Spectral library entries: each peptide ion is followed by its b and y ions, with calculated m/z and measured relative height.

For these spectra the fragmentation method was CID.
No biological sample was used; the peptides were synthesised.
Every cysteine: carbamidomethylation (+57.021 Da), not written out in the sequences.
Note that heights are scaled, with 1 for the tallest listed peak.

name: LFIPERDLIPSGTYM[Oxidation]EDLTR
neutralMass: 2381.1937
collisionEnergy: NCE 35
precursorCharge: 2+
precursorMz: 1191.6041
peak_list:
- Mz: 389.251
  y: 0.250
  ann: "y3"
- Mz: 871.467
  y: 1.000
  ann: "b7"
- Mz: 891.938
  y: 0.500
  ann: "y15++"
- Mz: 1097.635
  y: 0.750
  ann: "b9"
- Mz: 1285.573
  y: 0.500
  ann: "y11"
- Mz: 1511.741
  y: 0.500
  ann: "y13"
- Mz: 1993.958
  y: 0.250
  ann: "b17"

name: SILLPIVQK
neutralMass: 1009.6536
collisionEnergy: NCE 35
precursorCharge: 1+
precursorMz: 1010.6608
peak_list:
- Mz: 314.207
  y: 0.040
  ann: "b3"
- Mz: 374.240
  y: 0.080
  ann: "y3"
- Mz: 427.292
  y: 0.040
  ann: "b4"
- Mz: 487.324
  y: 0.010
  ann: "y4"
- Mz: 524.344
  y: 0.030
  ann: "b5"
- Mz: 584.377
  y: 1.000
  ann: "y5"
- Mz: 637.428
  y: 0.080
  ann: "b6"
- Mz: 697.461
  y: 0.160
  ann: "y6"
- Mz: 736.497
  y: 0.070
  ann: "b7"
- Mz: 810.545
  y: 0.180
  ann: "y7"
- Mz: 864.555
  y: 0.060
  ann: "b8"

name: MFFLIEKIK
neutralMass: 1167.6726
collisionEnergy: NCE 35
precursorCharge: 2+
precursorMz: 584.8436
peak_list:
- Mz: 260.197
  y: 0.050
  ann: "y2"
- Mz: 279.116
  y: 0.260
  ann: "b2"
- Mz: 388.292
  y: 0.170
  ann: "y3"
- Mz: 426.185
  y: 0.330
  ann: "b3"
- Mz: 445.789
  y: 0.280
  ann: "y7++"
- Mz: 511.791
  y: 0.060
  ann: "b8++"
- Mz: 517.334
  y: 0.240
  ann: "y4"
- Mz: 519.323
  y: 0.240
  ann: "y8++"
- Mz: 539.269
  y: 0.110
  ann: "b4"
- Mz: 630.419
  y: 0.480
  ann: "y5"
- Mz: 652.353
  y: 0.070
  ann: "b5"
- Mz: 743.503
  y: 0.430
  ann: "y6"
- Mz: 781.395
  y: 0.130
  ann: "b6"
- Mz: 890.571
  y: 1.000
  ann: "y7"
- Mz: 909.490
  y: 0.050
  ann: "b7"
- Mz: 1022.574
  y: 0.250
  ann: "b8"
- Mz: 1037.639
  y: 0.140
  ann: "y8"

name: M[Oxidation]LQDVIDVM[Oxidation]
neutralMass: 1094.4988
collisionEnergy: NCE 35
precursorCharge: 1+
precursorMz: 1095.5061
peak_list:
- Mz: 380.149
  y: 0.010
  ann: "y3"
- Mz: 389.185
  y: 0.050
  ann: "b3"
- Mz: 493.233
  y: 0.040
  ann: "y4"
- Mz: 504.212
  y: 0.100
  ann: "b4"
- Mz: 592.301
  y: 0.020
  ann: "y5"
- Mz: 603.281
  y: 0.310
  ann: "b5"
- Mz: 707.328
  y: 0.020
  ann: "y6"
- Mz: 716.365
  y: 0.370
  ann: "b6"
- Mz: 831.392
  y: 0.280
  ann: "b7"
- Mz: 835.387
  y: 0.040
  ann: "y7"
- Mz: 930.460
  y: 1.000
  ann: "b8"
- Mz: 948.471
  y: 0.160
  ann: "y8"

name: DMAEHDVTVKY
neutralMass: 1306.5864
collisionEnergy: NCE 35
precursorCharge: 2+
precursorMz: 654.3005
peak_list:
- Mz: 247.075
  y: 0.063
  ann: "b2"
- Mz: 292.610
  y: 0.038
  ann: "b5++"
- Mz: 310.176
  y: 0.304
  ann: "y2"
- Mz: 318.112
  y: 0.025
  ann: "b3"
- Mz: 350.124
  y: 0.013
  ann: "b6++"
- Mz: 409.245
  y: 0.063
  ann: "y3"
- Mz: 431.227
  y: 0.051
  ann: "y7++"
- Mz: 447.154
  y: 0.025
  ann: "b4"
- Mz: 450.182
  y: 0.025
  ann: "b8++"
- Mz: 495.748
  y: 0.051
  ann: "y8++"
- Mz: 499.716
  y: 0.025
  ann: "b9++"
- Mz: 510.292
  y: 0.215
  ann: "y4"
- Mz: 531.267
  y: 0.392
  ann: "y9++"
- Mz: 563.763
  y: 1.000
  ann: "b10++"
- Mz: 584.213
  y: 0.101
  ann: "b5"
- Mz: 596.787
  y: 0.354
  ann: "y10++"
- Mz: 609.361
  y: 0.152
  ann: "y5"
- Mz: 699.240
  y: 0.127
  ann: "b6"
- Mz: 724.388
  y: 0.127
  ann: "y6"
- Mz: 798.309
  y: 0.228
  ann: "b7"
- Mz: 861.446
  y: 0.177
  ann: "y7"
- Mz: 899.356
  y: 0.177
  ann: "b8"
- Mz: 990.489
  y: 0.076
  ann: "y8"
- Mz: 998.425
  y: 0.646
  ann: "b9"
- Mz: 1061.526
  y: 0.076
  ann: "y9"
- Mz: 1126.520
  y: 0.139
  ann: "b10"

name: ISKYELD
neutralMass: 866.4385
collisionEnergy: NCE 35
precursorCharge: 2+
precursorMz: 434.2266
peak_list:
- Mz: 134.045
  y: 0.140
  ann: "y1"
- Mz: 201.123
  y: 0.220
  ann: "b2"
- Mz: 247.129
  y: 0.120
  ann: "y2"
- Mz: 311.166
  y: 0.010
  ann: "b5++"
- Mz: 329.218
  y: 0.030
  ann: "b3"
- Mz: 367.708
  y: 0.360
  ann: "b6++"
- Mz: 376.171
  y: 0.020
  ann: "y3"
- Mz: 377.685
  y: 0.120
  ann: "y6++"
- Mz: 492.282
  y: 0.030
  ann: "b4"
- Mz: 539.235
  y: 0.050
  ann: "y4"
- Mz: 621.324
  y: 0.220
  ann: "b5"
- Mz: 667.330
  y: 0.720
  ann: "y5"
- Mz: 734.408
  y: 0.510
  ann: "b6"
- Mz: 754.362
  y: 1.000
  ann: "y6"

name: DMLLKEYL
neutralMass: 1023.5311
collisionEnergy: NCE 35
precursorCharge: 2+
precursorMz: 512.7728
peak_list:
- Mz: 247.075
  y: 0.630
  ann: "b2"
- Mz: 295.165
  y: 0.110
  ann: "y2"
- Mz: 360.159
  y: 0.550
  ann: "b3"
- Mz: 365.694
  y: 0.030
  ann: "b6++"
- Mz: 389.739
  y: 0.110
  ann: "y6++"
- Mz: 424.208
  y: 0.070
  ann: "y3"
- Mz: 447.225
  y: 0.210
  ann: "b7++"
- Mz: 455.259
  y: 0.050
  ann: "y7++"
- Mz: 473.243
  y: 0.370
  ann: "b4"
- Mz: 552.303
  y: 0.530
  ann: "y4"
- Mz: 601.338
  y: 0.040
  ann: "b5"
- Mz: 665.387
  y: 1.000
  ann: "y5"
- Mz: 730.380
  y: 0.160
  ann: "b6"
- Mz: 778.471
  y: 0.980
  ann: "y6"
- Mz: 893.444
  y: 0.590
  ann: "b7"

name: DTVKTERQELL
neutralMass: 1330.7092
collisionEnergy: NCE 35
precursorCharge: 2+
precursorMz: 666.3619
peak_list:
- Mz: 217.082
  y: 0.040
  ann: "b2"
- Mz: 245.186
  y: 0.030
  ann: "y2"
- Mz: 316.150
  y: 0.040
  ann: "b3"
- Mz: 415.722
  y: 0.020
  ann: "b7++"
- Mz: 444.245
  y: 0.040
  ann: "b4"
- Mz: 479.751
  y: 0.050
  ann: "b8++"
- Mz: 502.287
  y: 0.020
  ann: "y4"
- Mz: 508.790
  y: 0.510
  ann: "y8++"
- Mz: 544.273
  y: 0.460
  ann: "b9++"
- Mz: 545.293
  y: 0.100
  ann: "b5"
- Mz: 558.325
  y: 0.160
  ann: "y9++"
- Mz: 600.815
  y: 0.950
  ann: "b10++"
- Mz: 608.848
  y: 0.630
  ann: "y10++"
- Mz: 658.388
  y: 0.390
  ann: "y5"
- Mz: 674.336
  y: 0.030
  ann: "b6"
- Mz: 787.431
  y: 0.270
  ann: "y6"
- Mz: 830.437
  y: 0.100
  ann: "b7"
- Mz: 888.479
  y: 1.000
  ann: "y7"
- Mz: 958.495
  y: 0.070
  ann: "b8"
- Mz: 1016.573
  y: 0.290
  ann: "y8"
- Mz: 1087.538
  y: 0.080
  ann: "b9"
- Mz: 1115.642
  y: 0.040
  ann: "y9"

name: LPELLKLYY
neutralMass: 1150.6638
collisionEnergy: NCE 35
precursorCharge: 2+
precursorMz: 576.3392
peak_list:
- Mz: 182.081
  y: 0.140
  ann: "y1"
- Mz: 211.144
  y: 0.090
  ann: "b2"
- Mz: 293.665
  y: 0.010
  ann: "y4++"
- Mz: 340.187
  y: 0.090
  ann: "b3"
- Mz: 345.145
  y: 0.060
  ann: "y2"
- Mz: 347.729
  y: 0.010
  ann: "b6++"
- Mz: 350.207
  y: 0.020
  ann: "y5++"
- Mz: 404.271
  y: 0.020
  ann: "b7++"
- Mz: 453.271
  y: 0.120
  ann: "b4"
- Mz: 458.229
  y: 0.040
  ann: "y3"
- Mz: 471.271
  y: 0.340
  ann: "y7++"
- Mz: 485.802
  y: 0.530
  ann: "b8++"
- Mz: 519.797
  y: 1.000
  ann: "y8++"
- Mz: 566.355
  y: 0.190
  ann: "b5"
- Mz: 586.324
  y: 0.080
  ann: "y4"
- Mz: 694.450
  y: 0.040
  ann: "b6"
- Mz: 699.408
  y: 0.120
  ann: "y5"
- Mz: 807.534
  y: 0.090
  ann: "b7"
- Mz: 812.492
  y: 0.070
  ann: "y6"
- Mz: 941.534
  y: 0.100
  ann: "y7"
- Mz: 970.597
  y: 0.290
  ann: "b8"
- Mz: 1038.587
  y: 0.040
  ann: "y8"

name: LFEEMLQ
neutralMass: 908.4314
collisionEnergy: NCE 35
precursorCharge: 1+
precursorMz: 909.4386
peak_list:
- Mz: 390.202
  y: 0.060
  ann: "b3"
- Mz: 391.201
  y: 0.020
  ann: "y3"
- Mz: 519.245
  y: 0.040
  ann: "b4"
- Mz: 520.244
  y: 0.020
  ann: "y4"
- Mz: 649.286
  y: 0.060
  ann: "y5"
- Mz: 650.285
  y: 0.270
  ann: "b5"
- Mz: 763.370
  y: 1.000
  ann: "b6"
- Mz: 796.355
  y: 0.010
  ann: "y6"

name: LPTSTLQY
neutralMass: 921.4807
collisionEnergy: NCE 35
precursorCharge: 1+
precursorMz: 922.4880
peak_list:
- Mz: 310.140
  y: 0.050
  ann: "y2"
- Mz: 399.224
  y: 0.150
  ann: "b4"
- Mz: 423.224
  y: 0.050
  ann: "y3"
- Mz: 500.271
  y: 0.050
  ann: "b5"
- Mz: 524.271
  y: 0.050
  ann: "y4"
- Mz: 613.356
  y: 0.650
  ann: "b6"
- Mz: 741.414
  y: 1.000
  ann: "b7"

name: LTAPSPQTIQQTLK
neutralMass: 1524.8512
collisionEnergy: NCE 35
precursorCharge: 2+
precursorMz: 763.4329
peak_list:
- Mz: 361.245
  y: 0.010
  ann: "y3"
- Mz: 470.261
  y: 0.020
  ann: "b5"
- Mz: 489.303
  y: 0.030
  ann: "y4"
- Mz: 528.806
  y: 0.390
  ann: "y9++"
- Mz: 572.322
  y: 0.040
  ann: "y10++"
- Mz: 617.362
  y: 0.090
  ann: "y5"
- Mz: 620.848
  y: 1.000
  ann: "y11++"
- Mz: 656.367
  y: 0.670
  ann: "y12++"
- Mz: 695.372
  y: 0.010
  ann: "b7"
- Mz: 706.891
  y: 0.030
  ann: "y13++"
- Mz: 730.446
  y: 0.030
  ann: "y6"
- Mz: 831.493
  y: 0.060
  ann: "y7"
- Mz: 909.504
  y: 0.020
  ann: "b9"
- Mz: 959.552
  y: 0.010
  ann: "y8"
- Mz: 1037.563
  y: 0.010
  ann: "b10"
- Mz: 1056.605
  y: 0.220
  ann: "y9"
- Mz: 1143.637
  y: 0.040
  ann: "y10"
- Mz: 1240.690
  y: 0.150
  ann: "y11"
- Mz: 1311.727
  y: 0.020
  ann: "y12"
- Mz: 1379.753
  y: 0.010
  ann: "b13"

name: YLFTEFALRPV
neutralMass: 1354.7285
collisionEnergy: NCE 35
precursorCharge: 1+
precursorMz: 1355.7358
peak_list:
- Mz: 484.324
  y: 0.010
  ann: "y4"
- Mz: 525.271
  y: 0.010
  ann: "b4"
- Mz: 555.361
  y: 0.010
  ann: "y5"
- Mz: 654.313
  y: 0.020
  ann: "b5"
- Mz: 702.430
  y: 0.450
  ann: "y6"
- Mz: 801.382
  y: 0.030
  ann: "b6"
- Mz: 831.472
  y: 0.050
  ann: "y7"
- Mz: 872.419
  y: 0.080
  ann: "b7"
- Mz: 932.520
  y: 0.050
  ann: "y8"
- Mz: 985.503
  y: 0.060
  ann: "b8"
- Mz: 1079.588
  y: 0.090
  ann: "y9"
- Mz: 1141.604
  y: 1.000
  ann: "b9"
- Mz: 1192.672
  y: 0.030
  ann: "y10"
- Mz: 1238.657
  y: 0.100
  ann: "b10"

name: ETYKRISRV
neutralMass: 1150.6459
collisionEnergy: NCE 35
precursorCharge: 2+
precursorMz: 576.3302
peak_list:
- Mz: 361.219
  y: 0.020
  ann: "y3"
- Mz: 379.753
  y: 0.010
  ann: "y6++"
- Mz: 461.285
  y: 0.020
  ann: "y7++"
- Mz: 474.303
  y: 0.080
  ann: "y4"
- Mz: 511.809
  y: 0.570
  ann: "y8++"
- Mz: 517.791
  y: 1.000
  ann: "b8++"
- Mz: 678.357
  y: 0.030
  ann: "b5"